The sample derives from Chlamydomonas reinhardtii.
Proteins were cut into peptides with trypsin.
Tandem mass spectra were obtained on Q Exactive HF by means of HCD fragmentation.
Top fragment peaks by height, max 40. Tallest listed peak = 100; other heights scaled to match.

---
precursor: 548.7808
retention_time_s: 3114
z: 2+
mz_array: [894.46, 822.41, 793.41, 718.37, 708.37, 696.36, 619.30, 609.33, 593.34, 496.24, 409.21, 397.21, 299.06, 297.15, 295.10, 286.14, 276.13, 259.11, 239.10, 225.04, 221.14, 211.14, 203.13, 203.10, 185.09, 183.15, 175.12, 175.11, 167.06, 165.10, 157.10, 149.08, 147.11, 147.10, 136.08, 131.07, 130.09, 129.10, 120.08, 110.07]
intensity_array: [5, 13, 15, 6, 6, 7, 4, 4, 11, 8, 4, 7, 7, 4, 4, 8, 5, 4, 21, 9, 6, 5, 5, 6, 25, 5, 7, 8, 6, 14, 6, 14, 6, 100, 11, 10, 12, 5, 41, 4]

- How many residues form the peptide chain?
  Peptide length = 10 residues.

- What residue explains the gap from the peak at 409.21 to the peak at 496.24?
  Spacing 87.03 -> serine (S), residue mass 87.03.

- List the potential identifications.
  TTTPSLSFDK
ID confidence: confident, 99%

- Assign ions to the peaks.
  120.08 (imm. F) | 129.10 (y1-H2O) | 130.09 (y1-NH3) | 147.11 (y1) | 175.11 (a2) | 185.09 (b2-H2O) | 203.10 (b2) | 286.14 (b3-H2O) | 397.21 (y7++) | 409.21 (y3) | 496.24 (y4) | 609.33 (y5) | 696.36 (y6) | 793.41 (y7) | 894.46 (y8)